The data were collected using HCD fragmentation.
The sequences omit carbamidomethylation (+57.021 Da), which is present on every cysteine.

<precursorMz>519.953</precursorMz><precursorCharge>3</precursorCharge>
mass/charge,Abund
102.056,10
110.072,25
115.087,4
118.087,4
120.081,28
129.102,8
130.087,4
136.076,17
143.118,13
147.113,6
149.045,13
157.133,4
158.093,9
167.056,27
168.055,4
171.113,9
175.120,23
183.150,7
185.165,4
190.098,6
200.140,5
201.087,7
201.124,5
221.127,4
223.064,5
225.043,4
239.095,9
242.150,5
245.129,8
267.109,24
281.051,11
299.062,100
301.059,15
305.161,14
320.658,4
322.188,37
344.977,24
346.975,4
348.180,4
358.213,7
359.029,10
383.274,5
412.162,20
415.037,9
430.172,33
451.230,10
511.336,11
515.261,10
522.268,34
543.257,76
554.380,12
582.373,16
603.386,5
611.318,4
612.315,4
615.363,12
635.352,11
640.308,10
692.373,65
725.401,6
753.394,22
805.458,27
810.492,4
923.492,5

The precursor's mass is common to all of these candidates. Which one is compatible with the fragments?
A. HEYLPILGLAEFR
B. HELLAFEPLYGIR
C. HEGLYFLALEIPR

A, namely HEYLPILGLAEFR. Per candidate, the matched b and y ions number 14 for A, 3 for B and 3 for C.

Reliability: 99%
Labelled peaks:
175.120 y1
322.188 y2
451.230 y3
522.268 y4
635.352 y5
692.373 y6
805.458 y7
267.109 b2
430.172 b3
543.257 b4
640.308 b5
320.658 b5 2+
753.394 b6
923.492 b8
158.093 y1-NH3
305.161 y2-NH3
412.162 b3-H2O
515.261 a4
612.315 a5
725.401 a6
143.118 internal LG-CO
171.113 internal LG
201.087 internal AE
242.150 internal GLA
102.056 E immonium
110.072 H immonium
120.081 F immonium
136.076 Y immonium